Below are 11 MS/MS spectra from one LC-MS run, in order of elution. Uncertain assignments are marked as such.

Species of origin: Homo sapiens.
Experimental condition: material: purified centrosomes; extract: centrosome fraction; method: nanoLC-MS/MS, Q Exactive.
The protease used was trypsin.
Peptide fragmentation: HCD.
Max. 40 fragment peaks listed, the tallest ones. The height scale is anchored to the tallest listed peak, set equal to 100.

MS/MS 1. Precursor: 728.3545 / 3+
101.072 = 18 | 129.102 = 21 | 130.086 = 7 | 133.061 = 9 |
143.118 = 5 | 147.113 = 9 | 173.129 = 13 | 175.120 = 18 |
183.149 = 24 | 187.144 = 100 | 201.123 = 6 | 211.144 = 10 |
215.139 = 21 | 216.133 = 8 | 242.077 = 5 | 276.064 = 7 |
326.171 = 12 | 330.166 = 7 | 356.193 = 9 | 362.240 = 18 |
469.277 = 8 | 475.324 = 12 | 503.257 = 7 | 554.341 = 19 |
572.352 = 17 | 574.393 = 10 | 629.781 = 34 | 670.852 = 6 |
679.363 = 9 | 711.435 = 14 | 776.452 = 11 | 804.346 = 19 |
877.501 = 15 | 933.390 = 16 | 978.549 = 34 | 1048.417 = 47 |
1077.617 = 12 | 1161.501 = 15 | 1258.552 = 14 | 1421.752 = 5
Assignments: 187.14 (a2), 978.55 (y9), 215.14 (b2), 129.10 (y1-H2O), 101.07 (imm. Q), 362.24 (y3), 877.50 (y8), 1077.62 (y10), 475.32 (y4), 776.45 (y7), 574.39 (y5), 147.11 (y1), 330.17 (b3), 130.09 (y1-NH3), 1421.75 (y13)
Putative peptide: TLDC(cam)GSQTDQVTTSDVISKK
Chance of being right: 0.99
Formula: C88H151N25O37S; Theoretical neutral mass: 2182.0423 Da

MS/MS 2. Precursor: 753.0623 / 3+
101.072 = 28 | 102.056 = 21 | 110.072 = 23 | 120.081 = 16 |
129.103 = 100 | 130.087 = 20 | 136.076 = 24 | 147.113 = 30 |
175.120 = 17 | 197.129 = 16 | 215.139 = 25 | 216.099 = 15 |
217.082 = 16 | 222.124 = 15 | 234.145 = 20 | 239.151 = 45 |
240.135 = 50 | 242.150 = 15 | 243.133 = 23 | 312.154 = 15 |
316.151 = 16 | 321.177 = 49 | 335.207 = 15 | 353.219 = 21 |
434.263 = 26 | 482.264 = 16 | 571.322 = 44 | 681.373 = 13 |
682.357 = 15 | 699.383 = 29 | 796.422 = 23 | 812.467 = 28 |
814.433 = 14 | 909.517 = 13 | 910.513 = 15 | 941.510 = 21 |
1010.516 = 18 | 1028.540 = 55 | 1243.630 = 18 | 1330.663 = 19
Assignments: 129.10 (y1-H2O), 1028.54 (y9), 240.14 (b2-NH3), 321.18 (y3), 239.15 (b2-H2O), 571.32 (y5), 147.11 (y1), 699.38 (y6), 812.47 (y7), 101.07 (a1), 434.26 (y4), 215.14 (internal-LE-CO), 796.42 (b7-H2O), 243.13 (internal-LE), 110.07 (imm. H), 102.06 (imm. E), 353.22 (b3-NH3), 941.51 (y8), 234.15 (y2), 130.09 (y1-NH3), 1330.66 (y12), 1243.63 (y11), 316.15 (internal-ESV), 217.08 (internal-ES), 482.26 (b4-NH3), 242.15 (internal-IQ), 682.36 (y6-NH3), 216.10 (internal-SQ), 814.43 (b7), 681.37 (y6-H2O)
Putative peptide: QKLESVELSSQSEIQHLSSK
Chance of being right: 0.99
Formula: C95H161N27O36; Theoretical neutral mass: 2256.1598 Da

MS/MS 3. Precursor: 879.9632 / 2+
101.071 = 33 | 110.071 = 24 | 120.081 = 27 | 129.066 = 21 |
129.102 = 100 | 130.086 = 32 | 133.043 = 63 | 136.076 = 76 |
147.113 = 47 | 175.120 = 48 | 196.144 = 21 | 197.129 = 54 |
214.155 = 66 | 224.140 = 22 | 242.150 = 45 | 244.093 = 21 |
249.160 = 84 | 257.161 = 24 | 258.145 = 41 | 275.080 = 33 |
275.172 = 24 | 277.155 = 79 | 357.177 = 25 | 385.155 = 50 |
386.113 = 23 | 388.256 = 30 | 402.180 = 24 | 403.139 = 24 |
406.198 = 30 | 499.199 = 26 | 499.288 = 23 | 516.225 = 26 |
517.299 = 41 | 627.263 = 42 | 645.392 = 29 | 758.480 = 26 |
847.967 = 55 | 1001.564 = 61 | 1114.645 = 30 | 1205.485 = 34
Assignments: 129.10 (y1-H2O), 214.16 (a2), 133.04 (imm. C(cam)), 1001.56 (y8), 385.16 (b3-NH3), 147.11 (y1), 242.15 (b2), 627.26 (b5-NH3), 517.30 (y4), 258.15 (y2-NH3), 101.07 (a1), 275.08 (internal-C(cam)N), 130.09 (y1-NH3), 1114.65 (y9), 388.26 (y3), 645.39 (y5), 499.20 (b4-NH3), 758.48 (y6), 516.23 (b4), 357.18 (internal-INE), 403.14 (internal-C(cam)NQ), 402.18 (b3), 257.16 (y2-H2O), 275.17 (y2), 499.29 (y4-H2O), 224.14 (b2-H2O), 244.09 (internal-NE)
Putative peptide: QLC(cam)NQINELKELQK isolated at M+1
Chance of being right: 0.90
Formula: C74H128N22O25S; Theoretical neutral mass: 1756.9142 Da

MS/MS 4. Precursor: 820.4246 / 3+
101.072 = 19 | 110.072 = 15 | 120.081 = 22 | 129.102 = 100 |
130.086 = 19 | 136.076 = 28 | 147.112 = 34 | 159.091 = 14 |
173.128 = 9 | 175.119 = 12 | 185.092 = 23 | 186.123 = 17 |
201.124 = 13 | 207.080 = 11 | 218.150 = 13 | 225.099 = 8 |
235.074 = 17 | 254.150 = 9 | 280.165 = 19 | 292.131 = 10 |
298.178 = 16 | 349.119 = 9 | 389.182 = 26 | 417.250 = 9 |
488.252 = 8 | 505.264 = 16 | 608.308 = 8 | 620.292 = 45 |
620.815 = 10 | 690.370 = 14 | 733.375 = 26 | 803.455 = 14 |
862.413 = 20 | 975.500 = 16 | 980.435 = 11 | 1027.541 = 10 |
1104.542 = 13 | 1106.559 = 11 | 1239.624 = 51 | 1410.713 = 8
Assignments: 129.10 (y1-H2O), 1239.62 (y11), 147.11 (y1), 136.08 (imm. Y), 120.08 (imm. F), 130.09 (y1-NH3), 280.17 (internal-PSI-H2O), 101.07 (imm. Q), 186.12 (b2), 298.18 (internal-PSI), 505.26 (y9-H2O 2+), 110.07 (imm. H), 690.37 (y6), 803.46 (y7), 1106.56 (b10), 1027.54 (y9), 608.31 (internal-PSIFY)
Putative peptide: GKPSIFYQQGLPDSHLTEEALK isolated at M+1
Chance of being right: 0.90
Formula: C111H172N28O35; Theoretical neutral mass: 2457.2540 Da

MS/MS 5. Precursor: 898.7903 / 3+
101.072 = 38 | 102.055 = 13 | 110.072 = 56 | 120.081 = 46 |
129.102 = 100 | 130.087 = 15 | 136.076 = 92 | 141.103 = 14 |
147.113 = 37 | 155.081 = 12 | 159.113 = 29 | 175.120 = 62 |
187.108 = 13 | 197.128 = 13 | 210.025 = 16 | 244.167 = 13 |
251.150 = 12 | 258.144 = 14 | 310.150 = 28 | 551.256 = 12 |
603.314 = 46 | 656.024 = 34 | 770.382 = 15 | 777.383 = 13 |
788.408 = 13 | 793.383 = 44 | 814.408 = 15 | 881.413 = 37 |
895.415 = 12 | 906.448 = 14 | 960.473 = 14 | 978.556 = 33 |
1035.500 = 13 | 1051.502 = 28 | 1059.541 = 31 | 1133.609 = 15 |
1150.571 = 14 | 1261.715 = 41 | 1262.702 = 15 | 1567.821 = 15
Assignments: 129.10 (y1-H2O), 110.07 (imm. H), 603.31 (y5), 101.07 (imm. Q), 147.11 (y1), 1059.54 (y10), 310.15 (b3), 130.09 (y1-NH3), 770.38 (y7-H2O), 960.47 (y9), 1150.57 (b22-H2O 2+), 102.06 (imm. E), 788.41 (y7), 155.08 (b2-H2O), 895.42 (b8)
Putative peptide: TAHLDEEVN(deam)KGDILVVATGQPEMVK
Chance of being right: 0.85
Other candidates: TAHLDEEVNKGDILVVATGQPEMVK isolated at M+1 (prob. 0.05)
Formula: C116H192N30O41S; Theoretical neutral mass: 2693.3582 Da

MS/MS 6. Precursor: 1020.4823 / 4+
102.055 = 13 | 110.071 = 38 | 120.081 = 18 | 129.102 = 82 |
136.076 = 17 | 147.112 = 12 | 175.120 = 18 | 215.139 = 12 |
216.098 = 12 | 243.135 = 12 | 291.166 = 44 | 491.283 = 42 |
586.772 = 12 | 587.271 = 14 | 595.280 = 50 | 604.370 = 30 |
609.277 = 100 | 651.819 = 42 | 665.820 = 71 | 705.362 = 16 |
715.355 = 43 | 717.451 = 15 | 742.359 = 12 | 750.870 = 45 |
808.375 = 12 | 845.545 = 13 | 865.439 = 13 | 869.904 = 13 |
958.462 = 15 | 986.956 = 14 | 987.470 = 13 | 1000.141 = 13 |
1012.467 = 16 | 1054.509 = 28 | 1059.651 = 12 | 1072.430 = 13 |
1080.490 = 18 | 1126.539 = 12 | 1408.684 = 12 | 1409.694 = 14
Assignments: 609.28 (b12 2+), 129.10 (y1-H2O), 665.82 (b13 2+), 750.87 (b15 2+), 291.17 (y3), 715.36 (b14 2+), 491.28 (y5), 110.07 (imm. H), 604.37 (y6), 1080.49 (b11), 717.45 (y7), 986.96 (b19 2+), 102.06 (imm. E), 845.55 (y8), 808.38 (b8), 1059.65 (y10), 147.11 (y1), 742.36 (b15-NH3 2+)
Putative peptide: C(cam)GSGPVHISGQHLVAVEEDAESEDEEEEDVKLLSISGK
Chance of being right: 0.90
Formula: C170H272N46O68S; Theoretical neutral mass: 4077.8961 Da

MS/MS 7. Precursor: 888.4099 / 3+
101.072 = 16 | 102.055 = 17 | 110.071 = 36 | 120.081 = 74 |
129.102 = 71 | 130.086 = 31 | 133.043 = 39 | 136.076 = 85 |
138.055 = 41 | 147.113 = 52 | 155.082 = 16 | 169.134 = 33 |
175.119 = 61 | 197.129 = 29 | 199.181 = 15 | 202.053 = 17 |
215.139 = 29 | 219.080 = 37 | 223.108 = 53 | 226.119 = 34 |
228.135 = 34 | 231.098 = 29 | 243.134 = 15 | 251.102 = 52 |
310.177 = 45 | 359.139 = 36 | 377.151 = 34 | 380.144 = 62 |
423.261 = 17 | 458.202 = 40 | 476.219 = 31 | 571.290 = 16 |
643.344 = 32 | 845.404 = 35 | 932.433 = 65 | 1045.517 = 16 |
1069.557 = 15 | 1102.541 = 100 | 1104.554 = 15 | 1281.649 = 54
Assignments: 1102.54 (y10), 136.08 (imm. Y), 129.10 (y1-H2O), 932.43 (y8), 147.11 (y1), 310.18 (y2), 458.20 (b5-H2O), 133.04 (imm. C(cam)), 219.08 (b2), 359.14 (b4-H2O), 845.40 (y7), 377.15 (b4), 169.13 (internal-PV-CO), 643.34 (y5), 130.09 (y1-NH3), 476.22 (b5), 197.13 (internal-PV), 423.26 (y3), 155.08 (b2-CH4SO), 1045.52 (y9), 571.29 (b6-H2O)
Putative peptide: AM(ox)SAVLC(cam)C(cam)GPVADNVGLSSDGYLYK
Chance of being right: 0.90
Formula: C113H179N29O39S3; Theoretical neutral mass: 2662.2077 Da

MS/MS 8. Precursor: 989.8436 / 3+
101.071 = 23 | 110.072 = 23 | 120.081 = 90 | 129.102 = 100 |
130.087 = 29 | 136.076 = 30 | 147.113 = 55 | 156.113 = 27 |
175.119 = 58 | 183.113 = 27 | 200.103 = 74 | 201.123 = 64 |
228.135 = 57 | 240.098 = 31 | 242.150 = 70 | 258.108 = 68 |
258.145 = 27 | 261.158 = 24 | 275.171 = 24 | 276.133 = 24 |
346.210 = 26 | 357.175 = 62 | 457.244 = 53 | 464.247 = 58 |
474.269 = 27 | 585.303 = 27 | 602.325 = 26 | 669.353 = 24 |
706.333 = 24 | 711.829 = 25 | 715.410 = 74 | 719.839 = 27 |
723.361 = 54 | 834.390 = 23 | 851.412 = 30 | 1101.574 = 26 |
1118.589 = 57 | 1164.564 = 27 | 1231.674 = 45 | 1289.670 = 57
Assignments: 129.10 (y1-H2O), 120.08 (imm. F), 715.41 (y6), 200.10 (internal-AQ), 242.15 (internal-LQ), 258.11 (internal-QE), 357.18 (internal-VQE), 228.14 (internal-VQ), 1118.59 (y9), 147.11 (y1), 723.36 (b6), 457.24 (y4-NH3), 1231.67 (y10), 240.10 (b4-H2O 2+), 851.41 (b7), 130.09 (y1-NH3), 474.27 (y4), 719.84 (b13 2+), 585.30 (y5-NH3), 258.15 (y2-NH3), 602.33 (y5), 1101.57 (y9-NH3), 346.21 (y3), 706.33 (b6-NH3), 275.17 (y2), 276.13 (internal-QF), 101.07 (a1), 110.07 (imm. H), 834.39 (b7-NH3)
Putative peptide: QC(cam)AHLLQSGSVQEVAQLQFQLQQAQK
Chance of being right: 0.90
Formula: C127H207N39O41S; Theoretical neutral mass: 2966.5032 Da

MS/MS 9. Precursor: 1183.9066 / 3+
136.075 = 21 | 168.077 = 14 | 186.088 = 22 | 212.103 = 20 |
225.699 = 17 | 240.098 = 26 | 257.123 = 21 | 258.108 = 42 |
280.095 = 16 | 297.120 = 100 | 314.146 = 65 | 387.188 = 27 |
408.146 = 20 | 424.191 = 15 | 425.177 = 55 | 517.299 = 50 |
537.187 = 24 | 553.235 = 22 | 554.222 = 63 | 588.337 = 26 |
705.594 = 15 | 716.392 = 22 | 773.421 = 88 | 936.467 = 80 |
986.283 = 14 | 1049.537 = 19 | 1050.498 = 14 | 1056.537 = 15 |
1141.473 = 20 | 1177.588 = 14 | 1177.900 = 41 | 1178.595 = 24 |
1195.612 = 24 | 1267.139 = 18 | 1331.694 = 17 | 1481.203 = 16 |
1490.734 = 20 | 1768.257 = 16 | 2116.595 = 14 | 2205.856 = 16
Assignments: 297.12 (b3-NH3), 773.42 (y7), 936.47 (y8), 314.15 (b3), 554.22 (b5-NH3), 425.18 (b4-NH3), 517.30 (y4), 258.11 (internal-QE), 1177.90 (parent-NH3 3+), 387.19 (y3-NH3), 588.34 (y5), 240.10 (internal-QE-H2O), 1195.61 (y20 2+), 1178.60 (y10), 186.09 (b2), 716.39 (y6), 553.24 (b5-H2O), 136.08 (imm. Y), 257.12 (internal-QQ), 1141.47 (b11-H2O), 1481.20 (b26 2+), 424.19 (b4-H2O), 1177.59 (parent-H2O 3+), 168.08 (b2-H2O)
Putative peptide: QGQQESTEEAASLRQELTQQQELYGQALQEK isolated at M+1
Chance of being right: 0.70

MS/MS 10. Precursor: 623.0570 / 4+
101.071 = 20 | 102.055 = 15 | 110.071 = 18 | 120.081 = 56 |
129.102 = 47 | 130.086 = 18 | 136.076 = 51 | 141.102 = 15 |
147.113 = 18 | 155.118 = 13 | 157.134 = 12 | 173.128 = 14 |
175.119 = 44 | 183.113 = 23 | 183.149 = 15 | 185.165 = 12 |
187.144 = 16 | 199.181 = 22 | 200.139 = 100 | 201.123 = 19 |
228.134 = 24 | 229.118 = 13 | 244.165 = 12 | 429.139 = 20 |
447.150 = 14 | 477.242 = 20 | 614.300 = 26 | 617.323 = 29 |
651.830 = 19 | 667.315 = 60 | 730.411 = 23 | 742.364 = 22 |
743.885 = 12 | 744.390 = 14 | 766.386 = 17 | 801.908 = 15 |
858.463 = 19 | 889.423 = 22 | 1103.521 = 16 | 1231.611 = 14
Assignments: 200.14 (a2), 120.08 (imm. F), 175.12 (y1), 614.30 (y5), 228.13 (b2), 889.42 (y7), 742.36 (y6), 477.24 (y4), 101.07 (imm. Q), 201.12 (internal-DL-CO), 651.83 (y11 2+), 110.07 (imm. H), 1103.52 (y9), 744.39 (y13 2+ isotope), 1231.61 (y10), 229.12 (internal-DL), 743.89 (y13 2+)
Putative peptide: NIQDTSDLDAIAKDVFQHSQSR isolated at M+1
Chance of being right: 0.90
Formula: C104H166N32O39; Theoretical neutral mass: 2487.1990 Da

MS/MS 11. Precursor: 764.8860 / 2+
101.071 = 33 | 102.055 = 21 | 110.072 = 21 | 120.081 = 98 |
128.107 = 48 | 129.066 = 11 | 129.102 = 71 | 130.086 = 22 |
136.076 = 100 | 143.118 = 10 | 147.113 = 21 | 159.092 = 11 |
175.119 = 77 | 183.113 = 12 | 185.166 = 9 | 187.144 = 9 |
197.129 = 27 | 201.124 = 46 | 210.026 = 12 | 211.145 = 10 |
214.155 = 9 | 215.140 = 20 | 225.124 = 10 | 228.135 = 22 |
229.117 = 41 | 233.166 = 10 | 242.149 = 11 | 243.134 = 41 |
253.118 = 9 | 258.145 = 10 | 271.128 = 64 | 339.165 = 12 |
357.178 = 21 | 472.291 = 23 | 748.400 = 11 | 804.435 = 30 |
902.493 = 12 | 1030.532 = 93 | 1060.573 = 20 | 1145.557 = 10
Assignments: 1030.53 (y8), 175.12 (y1), 271.13 (b2), 128.11 (a1), 243.13 (a2), 101.07 (imm. Q), 804.44 (y6), 102.06 (imm. E), 159.09 (imm. W), 1145.56 (y9), 253.12 (b2-H2O)
Putative peptide: (ac)-LDIDPETITWQR
Chance of being right: 0.90
Formula: C68H105N17O23; Theoretical neutral mass: 1527.7569 Da